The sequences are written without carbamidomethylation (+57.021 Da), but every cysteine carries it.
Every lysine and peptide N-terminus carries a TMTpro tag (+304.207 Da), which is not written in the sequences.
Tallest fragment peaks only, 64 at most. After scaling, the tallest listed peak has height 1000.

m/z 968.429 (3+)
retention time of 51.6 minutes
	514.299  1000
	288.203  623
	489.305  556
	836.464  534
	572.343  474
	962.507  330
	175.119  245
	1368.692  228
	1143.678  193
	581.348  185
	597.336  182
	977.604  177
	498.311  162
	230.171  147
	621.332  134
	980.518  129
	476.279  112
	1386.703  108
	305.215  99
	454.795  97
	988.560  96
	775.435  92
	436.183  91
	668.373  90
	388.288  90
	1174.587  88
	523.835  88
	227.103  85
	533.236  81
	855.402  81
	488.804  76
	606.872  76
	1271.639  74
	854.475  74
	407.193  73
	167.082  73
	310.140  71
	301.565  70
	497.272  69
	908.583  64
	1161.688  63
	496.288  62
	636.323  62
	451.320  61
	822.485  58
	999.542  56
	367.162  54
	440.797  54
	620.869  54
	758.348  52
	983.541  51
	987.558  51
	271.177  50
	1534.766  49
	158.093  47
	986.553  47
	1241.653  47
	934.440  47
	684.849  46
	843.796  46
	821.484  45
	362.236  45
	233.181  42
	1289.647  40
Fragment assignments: 175.119 y1 +R | 288.203 y2 +I | 514.299 y4 +PE | 934.440 y8 | 362.236 b1 +G | 476.279 b2 +N | 908.583 b3 +K | 454.795 b3++ | 158.093 y1-NH3 | 271.177 y2-NH3 | 496.288 y4-H2O | 497.272 y4-NH3 | 597.336 y5-H3PO4 | 668.373 y6-H3PO4 | 836.464 y8-H3PO4 | 977.604 b4-H3PO4 | 489.305 b4-H3PO4++ | 1241.653 b6-H3PO4 | 621.332 b6-H3PO4++ | 227.103 int PE | 310.140 int PPD | 367.162 int PPDG | 407.193 int PPPD | 305.215 intact tag
Putative IDs:
#1 GNKS[Phospho]PS[Phospho]PPPDGS[Phospho]PAAT[Phospho]PEIR: moderate

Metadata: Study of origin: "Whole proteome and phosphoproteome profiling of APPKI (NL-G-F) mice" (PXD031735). Sample organism: Mus musculus. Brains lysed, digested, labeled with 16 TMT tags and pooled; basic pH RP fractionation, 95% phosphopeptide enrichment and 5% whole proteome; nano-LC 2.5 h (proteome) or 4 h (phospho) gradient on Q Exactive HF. Sample conditions: material: brain. Digestion protease: trypsin. Note that the data were acquired on Q Exactive HF with HCD fragmentation.